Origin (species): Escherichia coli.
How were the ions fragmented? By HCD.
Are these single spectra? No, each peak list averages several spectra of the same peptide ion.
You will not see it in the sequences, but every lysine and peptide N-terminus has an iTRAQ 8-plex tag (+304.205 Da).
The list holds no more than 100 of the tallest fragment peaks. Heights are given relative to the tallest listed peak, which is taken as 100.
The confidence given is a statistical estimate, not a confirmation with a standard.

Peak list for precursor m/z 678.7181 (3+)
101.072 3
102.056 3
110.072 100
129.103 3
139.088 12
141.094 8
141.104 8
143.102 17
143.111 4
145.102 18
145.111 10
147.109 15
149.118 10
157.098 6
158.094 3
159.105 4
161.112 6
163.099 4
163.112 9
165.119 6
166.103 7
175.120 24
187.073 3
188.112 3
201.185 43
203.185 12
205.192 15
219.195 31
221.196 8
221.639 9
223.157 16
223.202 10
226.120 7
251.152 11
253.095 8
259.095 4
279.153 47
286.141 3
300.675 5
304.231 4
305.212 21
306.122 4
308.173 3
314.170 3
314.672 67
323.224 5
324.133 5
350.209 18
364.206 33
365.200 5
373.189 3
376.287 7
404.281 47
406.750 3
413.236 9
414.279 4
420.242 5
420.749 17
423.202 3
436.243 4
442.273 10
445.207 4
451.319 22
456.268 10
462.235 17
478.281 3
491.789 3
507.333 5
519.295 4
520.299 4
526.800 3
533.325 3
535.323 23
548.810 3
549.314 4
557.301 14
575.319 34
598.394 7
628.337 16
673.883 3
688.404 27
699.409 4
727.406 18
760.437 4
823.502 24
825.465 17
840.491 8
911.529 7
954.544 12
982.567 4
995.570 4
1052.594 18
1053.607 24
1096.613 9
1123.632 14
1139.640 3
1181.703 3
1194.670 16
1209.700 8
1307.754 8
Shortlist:
1. HDAVLAAGGLHIIGTER: firm, 99%
Monoisotopic mass: 2033.1325 Da | Explained intensity: 55% | Cleavages seen: 14 of 16
Ion assignments: immonium H = 110.072 | b3²⁺ = 314.672 | b2²⁺ = 279.153 | y5 = 575.319 | b4²⁺ = 364.206 | y6 = 688.404 | y1 = 175.120 | whole tag = 305.212 | b4 = 727.406 | y10 = 1052.594 | y4 = 462.235 | y7 = 825.465 | b5²⁺ = 420.749 | b3 = 628.337 | y12 = 1194.670 | int. LH-CO = 223.157 | y11 = 1123.632 | b2 = 557.301 | int. LH = 251.152 | b1 = 442.273 | b6²⁺ = 456.268 | y7²⁺ = 413.236 | b1²⁺ = 221.639 | b9 = 1096.613 | y13 = 1307.754 | b10 = 1209.700 | b5 = 840.491 | b6 = 911.529 | int. GGLH = 365.200 | b8²⁺ = 520.299 | y9 = 995.570 | a4 = 699.409 | b7 = 982.567 | a1 = 414.279 | b9²⁺ isotope = 549.314 | y4-NH3 = 445.207 | b9²⁺ = 548.810 | y1-NH3 = 158.094 | immonium E = 102.056 | b11²⁺ = 673.883 | int. DAV = 286.141 | y10²⁺ = 526.800 | b7²⁺ = 491.789 | int. DA = 187.073 | a10 = 1181.703 | int. GLH = 308.173